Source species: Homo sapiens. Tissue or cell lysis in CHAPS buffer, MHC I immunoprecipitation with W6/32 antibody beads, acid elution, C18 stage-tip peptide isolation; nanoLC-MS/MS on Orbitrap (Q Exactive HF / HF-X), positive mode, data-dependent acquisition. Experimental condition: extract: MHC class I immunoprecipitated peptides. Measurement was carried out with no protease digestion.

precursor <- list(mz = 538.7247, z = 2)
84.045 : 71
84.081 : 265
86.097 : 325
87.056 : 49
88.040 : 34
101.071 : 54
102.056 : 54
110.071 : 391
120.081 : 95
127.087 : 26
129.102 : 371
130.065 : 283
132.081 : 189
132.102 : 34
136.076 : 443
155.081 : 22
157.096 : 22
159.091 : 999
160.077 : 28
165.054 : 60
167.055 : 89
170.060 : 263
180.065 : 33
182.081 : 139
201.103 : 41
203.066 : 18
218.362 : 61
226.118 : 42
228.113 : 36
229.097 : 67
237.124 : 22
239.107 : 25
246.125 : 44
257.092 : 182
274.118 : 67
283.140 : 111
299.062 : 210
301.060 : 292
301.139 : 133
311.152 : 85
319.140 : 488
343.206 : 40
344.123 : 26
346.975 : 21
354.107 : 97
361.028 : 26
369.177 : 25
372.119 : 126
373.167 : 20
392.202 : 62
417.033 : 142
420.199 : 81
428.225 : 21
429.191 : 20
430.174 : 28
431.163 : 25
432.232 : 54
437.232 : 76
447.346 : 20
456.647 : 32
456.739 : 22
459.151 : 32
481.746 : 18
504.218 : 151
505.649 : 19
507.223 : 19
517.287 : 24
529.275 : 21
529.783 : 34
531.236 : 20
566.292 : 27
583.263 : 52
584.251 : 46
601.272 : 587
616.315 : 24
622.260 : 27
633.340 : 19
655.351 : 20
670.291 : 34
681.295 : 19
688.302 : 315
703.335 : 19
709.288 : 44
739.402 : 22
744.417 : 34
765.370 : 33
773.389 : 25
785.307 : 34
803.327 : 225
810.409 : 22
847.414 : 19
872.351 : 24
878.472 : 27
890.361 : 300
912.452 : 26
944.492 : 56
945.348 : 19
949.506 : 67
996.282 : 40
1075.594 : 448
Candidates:
* WSDSPGQHY [firm, 99%]
Mods: none; Elemental formula: C48H61N13O16; Calculated monoisotopic mass: 1075.4359 Da; Mass error: -1.0 ppm; Share of listed intensity explained: 47%; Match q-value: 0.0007; Measured neutral mass: 1075.435 Da; Residues whose order the peaks leave open: G6-Q7
Labelled peaks:
| m/z | ion |
|---|---|
| 84.045 | imm Q-NH3 |
| 88.040 | imm D |
| 101.071 | imm Q |
| 110.071 | imm H |
| 127.087 | int PG-CO |
| 136.076 | imm Y |
| 155.081 | int PG |
| 159.091 | imm W |
| 182.081 | y1 |
| 203.066 | int SD |
| 246.125 | a2 |
| 274.118 | b2 |
| 283.140 | int PGQ |
| 301.139 | y5(2+) |
| 319.140 | y2 |
| 420.199 | int PGQH |
| 430.174 | y3-NH3 |
| 504.218 | y4 |
| 584.251 | y5-NH3 |
| 601.272 | y5 |
| 670.291 | y6-H2O |
| 688.302 | y6 |
| 803.327 | y7 |
| 872.351 | y8-H2O |
| 890.361 | y8 |